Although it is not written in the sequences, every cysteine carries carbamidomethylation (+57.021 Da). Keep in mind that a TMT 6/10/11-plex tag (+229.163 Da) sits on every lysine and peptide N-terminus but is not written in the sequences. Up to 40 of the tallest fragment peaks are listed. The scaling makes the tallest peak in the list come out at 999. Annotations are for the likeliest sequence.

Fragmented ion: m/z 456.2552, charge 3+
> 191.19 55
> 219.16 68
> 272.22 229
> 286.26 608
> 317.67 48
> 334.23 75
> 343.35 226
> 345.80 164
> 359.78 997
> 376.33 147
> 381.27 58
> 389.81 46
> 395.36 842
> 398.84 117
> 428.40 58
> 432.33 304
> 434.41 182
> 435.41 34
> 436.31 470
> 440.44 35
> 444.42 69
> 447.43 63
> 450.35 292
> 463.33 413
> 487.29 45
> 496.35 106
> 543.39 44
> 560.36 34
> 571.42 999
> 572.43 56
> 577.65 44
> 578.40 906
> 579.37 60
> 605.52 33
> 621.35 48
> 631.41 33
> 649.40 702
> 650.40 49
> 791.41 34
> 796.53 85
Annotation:
286.26 b3 2+
359.78 b4 2+
376.33 y1
389.81 y5-H2O 2+
395.36 b5 2+
398.84 y5 2+
434.41 b2
435.41 b2 isotope
450.35 parent-H2O 3+
463.33 y2
487.29 b7-H2O 2+
496.35 b7 2+
543.39 a3
560.36 y3-H2O
571.42 b3
572.43 b3 isotope
578.40 y3
579.37 y3 isotope
631.41 y4-H2O
649.40 y4
650.40 y4 isotope
796.53 y5
Peptide call: GFHFADSK
Confidence: 0.99
Modified residues: only the fixed ones | Calculated mass: 1365.7447 Da | Mass error: -0.7 ppm | Intensity explained: 77% | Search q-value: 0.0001 | Stretches of unproven order: G1-F2

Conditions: Organism: Homo sapiens. Proteolysis: trypsin. Tandem mass spectra were obtained on Orbitrap Fusion Lumos by means of CID fragmentation. Low-resolution MS/MS; allow 0.5 m/z on fragment masses.